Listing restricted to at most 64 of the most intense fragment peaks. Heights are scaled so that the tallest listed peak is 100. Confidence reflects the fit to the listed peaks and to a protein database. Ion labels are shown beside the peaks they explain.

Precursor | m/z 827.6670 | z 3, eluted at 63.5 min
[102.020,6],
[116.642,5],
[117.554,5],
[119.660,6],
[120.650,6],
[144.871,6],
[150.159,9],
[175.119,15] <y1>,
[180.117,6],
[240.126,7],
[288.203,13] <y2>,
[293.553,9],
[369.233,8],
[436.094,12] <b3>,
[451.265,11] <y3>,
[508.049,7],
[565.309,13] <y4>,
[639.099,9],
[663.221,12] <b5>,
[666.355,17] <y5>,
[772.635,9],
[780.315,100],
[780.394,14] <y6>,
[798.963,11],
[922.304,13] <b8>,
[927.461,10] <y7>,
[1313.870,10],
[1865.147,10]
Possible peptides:
1. C(cam)C(cam)DLNSGDEQTNC(cam)FNTNYLR (0.99)
Elemental formula: C98H149N31O39S3
Theoretical neutral mass: 2479.9791 Da
Precursor mass error: +0.0 ppm
Backbone bonds with an ion: 10 of 19
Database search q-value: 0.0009
Protein: Extracellular matrix protein 1 (ECM1, F6QYS3)
Taxon: Equus caballus
Observed mass: 2479.979 Da
Termini: one end was not made by the enzyme
Residues the ladder does not order: C1-D3, L4-N5, S6-D8, E9-C13

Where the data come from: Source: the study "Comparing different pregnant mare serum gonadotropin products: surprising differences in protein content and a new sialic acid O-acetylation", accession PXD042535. Organism: Equus caballus. Conditions of this sample: material: pregnant mare serum gonadotropin product; product: company C. Proteins were proteolysed with trypsin. The data come from Q Exactive.